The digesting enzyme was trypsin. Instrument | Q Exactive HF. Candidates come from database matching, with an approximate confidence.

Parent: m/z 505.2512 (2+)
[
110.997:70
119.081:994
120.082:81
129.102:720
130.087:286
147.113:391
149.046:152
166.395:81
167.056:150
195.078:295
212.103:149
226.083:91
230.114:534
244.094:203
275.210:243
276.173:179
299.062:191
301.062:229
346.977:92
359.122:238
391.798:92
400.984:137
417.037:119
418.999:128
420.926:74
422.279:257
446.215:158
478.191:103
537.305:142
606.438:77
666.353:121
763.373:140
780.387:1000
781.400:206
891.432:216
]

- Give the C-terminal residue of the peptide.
  That is lysine (K).

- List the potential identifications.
  TQNEDFKK
Chance of being right: 99%

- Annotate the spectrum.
  780.387 y6; 129.102 y1-H2O; 230.114 b2; 147.113 y1; 130.087 y1-NH3; 422.279 y3; 275.210 y2; 359.122 NED internal; 891.432 y7-NH3; 244.094 NE internal; 276.173 FK internal; 446.215 y7-NH3(2+); 212.103 b2-H2O; 537.305 y4; 763.373 y6-NH3; 666.353 y5; 226.083 NE-H2O internal; 120.082 immonium F

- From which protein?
  Laminin subunit alpha-3 (LAMA3, Q16787), residues 2323 to 2330.

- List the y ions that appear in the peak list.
  y1, y2, y3, y4, y5 and y6.

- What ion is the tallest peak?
  For m/z 780.387, the assignment is y6: the last 6 residues (NEDFKK), charge 1+.

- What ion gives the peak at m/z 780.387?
  The ion at m/z 780.387 is y6, corresponding to the last 6 residues (NEDFKK), charge 1+.